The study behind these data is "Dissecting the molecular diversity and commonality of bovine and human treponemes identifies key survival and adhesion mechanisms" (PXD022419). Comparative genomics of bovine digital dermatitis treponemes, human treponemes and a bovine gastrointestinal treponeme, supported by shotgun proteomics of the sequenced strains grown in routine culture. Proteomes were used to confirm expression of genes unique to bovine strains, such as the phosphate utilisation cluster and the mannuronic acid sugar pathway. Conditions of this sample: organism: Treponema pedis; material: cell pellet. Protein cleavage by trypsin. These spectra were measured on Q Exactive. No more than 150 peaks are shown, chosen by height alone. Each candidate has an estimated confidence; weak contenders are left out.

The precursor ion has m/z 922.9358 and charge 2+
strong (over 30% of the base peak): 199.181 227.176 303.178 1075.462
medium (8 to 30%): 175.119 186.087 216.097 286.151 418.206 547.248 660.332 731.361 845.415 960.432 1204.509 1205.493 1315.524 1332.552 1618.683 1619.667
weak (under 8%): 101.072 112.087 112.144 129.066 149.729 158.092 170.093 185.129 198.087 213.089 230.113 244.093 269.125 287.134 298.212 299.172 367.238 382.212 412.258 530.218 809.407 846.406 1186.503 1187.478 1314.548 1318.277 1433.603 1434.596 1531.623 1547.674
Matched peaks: 175.12 = y1+; 303.18 = y2+; 418.21 = y3+; 547.25 = y4+; 660.33 = y5+; 731.36 = y6+; 845.42 = y7+; 960.43 = y8+; 1075.46 = y9+; 1204.51 = y10+; 1332.55 = y11+; 1433.60 = y12+; 1547.67 = y13+; 1618.68 = y14+; 227.18 = b2+; 298.21 = b3+; 412.26 = b4+; 158.09 = y1-NH3+; 286.15 = y2-NH3+; 530.22 = y4-NH3+; 1186.50 = y10-H2O+; 1187.48 = y10-NH3+; 1314.55 = y11-H2O+; 1315.52 = y11-NH3+; 199.18 = a2+; 185.13 = internal LA; 186.09 = internal AN; 198.09 = internal NT-H2O; 216.10 = internal NT; 230.11 = internal TQ; 244.09 = internal DQ; 269.13 = internal ANT-H2O; 287.13 = internal ANT; 299.17 = internal LAN; 101.07 = immonium Q; 112.09 = immonium R-NH3; 1434.60 = y12+ isotope
Interpretation: ILANTQEDDNAIEDQR
Confidence: high, 99%
Modified residues: none | Formula: C74H121N23O32 | Mass error: +1.2 ppm | Bonds covered: 14 of 15 | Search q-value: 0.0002 | Protein match: Pyruvate ferredoxin/flavodoxin oxidoreductase (TPE_0803, S6A867) | Residues: 918-933 | Precursor neutral mass: 1843.857 Da | Order not fixed by the main ion series: none